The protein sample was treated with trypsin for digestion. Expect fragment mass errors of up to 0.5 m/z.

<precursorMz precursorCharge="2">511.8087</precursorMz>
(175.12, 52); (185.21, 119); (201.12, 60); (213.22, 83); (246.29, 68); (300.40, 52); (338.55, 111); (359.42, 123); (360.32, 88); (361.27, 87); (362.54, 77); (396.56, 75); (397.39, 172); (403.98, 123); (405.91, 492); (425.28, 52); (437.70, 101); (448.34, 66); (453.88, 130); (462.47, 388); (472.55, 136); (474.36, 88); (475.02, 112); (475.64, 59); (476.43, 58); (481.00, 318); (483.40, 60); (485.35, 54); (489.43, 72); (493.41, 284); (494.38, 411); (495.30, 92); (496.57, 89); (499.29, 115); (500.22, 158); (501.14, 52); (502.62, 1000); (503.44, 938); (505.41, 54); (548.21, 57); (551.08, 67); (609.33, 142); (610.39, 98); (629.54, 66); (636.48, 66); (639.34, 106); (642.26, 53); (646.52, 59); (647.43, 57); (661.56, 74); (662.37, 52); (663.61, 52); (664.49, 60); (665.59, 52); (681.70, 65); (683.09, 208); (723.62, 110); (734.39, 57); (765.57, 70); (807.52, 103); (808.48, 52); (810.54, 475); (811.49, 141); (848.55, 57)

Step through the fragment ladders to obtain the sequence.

Precursor at m/z 511.8087 and 2+, hence neutral mass 1021.603 Da.

y series, read from the C-terminus, beginning at water plus a proton (19.018):
y1 175.12: +156.10 = R
y2 246.29: +71.17 = A
y3 359.42: +113.13 = L/I
y4 472.55: +113.13 = L/I
y5 609.33: +136.78 = H
y6 723.62: +114.29 = N
y7 810.54: +86.92 = S
From the last y ion to the whole peptide (MH+): 212.07 = a gap, perhaps D + P, or L/I + V

In the b series, reading runs from the N-terminus and begins at a proton (1.007):
b2 213.22: +212.21 = a gap, perhaps D + P, or L/I + V
b3 300.40: +87.18 = S
b 664.49: +364.09 = an open gap
b 848.55: +184.06 = a gap, perhaps A + L/I, or P + S
From the final b ion to the full peptide (MH+, water subtracted): 156.05 = R

Together the steps give <gap 212.21>SNHLLAR, with each open stretch written as its mass. Each L may be isoleucine.

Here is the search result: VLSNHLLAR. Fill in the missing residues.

212.21 = VL (calculated 212.152)
Whole peptide: calculated 1021.603 Da, measured 1021.603.

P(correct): 99%
Interpreted peaks:
175.12	y1
185.21	a2
213.22	b2
246.29	y2
300.40	b3
359.42	y3
362.54	y6^2
397.39	b4-NH3
405.91	y7^2
462.47	y8^2
472.55	y4
502.62	precursor-H2O^2
609.33	y5
646.52	b6-H2O
664.49	b6
723.62	y6
810.54	y7
811.49	y7 13C
848.55	b8